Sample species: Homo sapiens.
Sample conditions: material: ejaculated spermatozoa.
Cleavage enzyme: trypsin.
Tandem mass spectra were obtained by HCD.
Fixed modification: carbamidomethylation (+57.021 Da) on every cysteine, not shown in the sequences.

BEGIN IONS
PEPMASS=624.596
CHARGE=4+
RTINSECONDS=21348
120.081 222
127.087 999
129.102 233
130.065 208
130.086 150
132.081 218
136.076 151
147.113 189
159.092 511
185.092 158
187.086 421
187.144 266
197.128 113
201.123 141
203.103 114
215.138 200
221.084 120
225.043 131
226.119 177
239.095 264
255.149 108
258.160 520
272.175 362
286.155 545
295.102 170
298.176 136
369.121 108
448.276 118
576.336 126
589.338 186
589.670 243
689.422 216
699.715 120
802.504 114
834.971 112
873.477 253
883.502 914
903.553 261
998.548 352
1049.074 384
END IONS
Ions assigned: 147.11: y1 +K | 448.28: y4 +TSL | 576.34: y5 +Q | 689.42: y6 +L | 802.50: y7 +L | 903.55: y8 +T | 834.97: y14++ | 883.50: y15++ +P | 589.34: y15+++ | 998.55: y17++ +TE | 1049.07: y18++ +T | 699.72: y18+++ | 286.16: b2 +VW | 129.10: y1-H2O | 130.09: y1-NH3 | 258.16: a2 | 185.09: internal TT-H2O | 187.14: internal IT-CO | 197.13: internal IT-H2O | 201.12: internal SL | 203.10: internal TT | 215.14: internal IT | 120.08: imm. F | 159.09: imm. W | 589.67: y15+++ isotope
Possible sequences:
1. VWITTEPHDRFPITLLQTSLK (0.99)
PTMs: none
Formula: C116H183N29O32
Explained intensity: 63%